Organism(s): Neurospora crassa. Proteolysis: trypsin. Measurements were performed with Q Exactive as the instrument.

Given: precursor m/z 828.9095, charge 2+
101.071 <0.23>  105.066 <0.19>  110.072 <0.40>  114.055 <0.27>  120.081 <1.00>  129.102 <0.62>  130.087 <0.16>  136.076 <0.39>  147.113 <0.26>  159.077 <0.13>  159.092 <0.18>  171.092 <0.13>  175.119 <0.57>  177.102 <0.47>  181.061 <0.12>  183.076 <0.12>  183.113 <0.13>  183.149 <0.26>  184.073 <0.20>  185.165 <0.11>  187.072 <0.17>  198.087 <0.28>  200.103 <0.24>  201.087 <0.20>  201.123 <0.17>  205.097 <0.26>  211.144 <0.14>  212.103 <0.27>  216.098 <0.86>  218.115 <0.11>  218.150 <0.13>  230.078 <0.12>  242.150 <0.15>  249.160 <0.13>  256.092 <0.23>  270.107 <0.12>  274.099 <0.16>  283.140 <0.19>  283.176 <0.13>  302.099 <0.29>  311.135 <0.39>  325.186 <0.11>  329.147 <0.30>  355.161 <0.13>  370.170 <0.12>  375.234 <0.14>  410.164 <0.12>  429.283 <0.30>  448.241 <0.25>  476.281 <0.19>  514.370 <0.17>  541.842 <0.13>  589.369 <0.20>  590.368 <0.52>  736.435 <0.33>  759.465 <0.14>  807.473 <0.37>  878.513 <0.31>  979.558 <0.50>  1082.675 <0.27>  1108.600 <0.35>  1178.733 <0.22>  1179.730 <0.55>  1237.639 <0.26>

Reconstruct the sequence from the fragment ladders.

Charge 2+ and m/z 828.9095 put the neutral mass of the precursor at 1655.804 Da.

y series, C-terminal residue first, counted from water plus a proton (19.018):
y1 175.119: +156.101 = R
y3 375.234: +200.115 = a gap that could be L/I + S, or T + V
y4 476.281: +101.047 = T
y5 589.369: +113.088 = L/I
y6 736.435: +147.066 = F
y7 807.473: +71.038 = A
y8 878.513: +71.040 = A
y9 979.558: +101.045 = T
y10 1108.600: +129.042 = E
y11 1237.639: +129.039 = E
Step from the final y ion to the whole peptide (MH+): 419.17 = an unread stretch

Reading, N- to C-terminus: <419.17>EETAAFLT<200.115>R (unresolved stretches are given as masses). L is written for L/I.

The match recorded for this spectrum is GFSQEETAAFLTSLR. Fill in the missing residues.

GFSQ weighs 419.180, for the gap of 419.17.
SL weighs 200.116, for the gap of 200.115.
Its calculated mass is 1655.816 Da, and the precursor gives 1655.804.

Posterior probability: 90%
Ions assigned: 101.071 immonium Q, 120.081 immonium F, 175.119 y1, 177.102 a2, 205.097 b2, 375.234 y3, 476.281 y4, 589.369 y5, 736.435 y6, 807.473 y7, 878.513 y8, 979.558 y9, 1108.600 y10, 1237.639 y11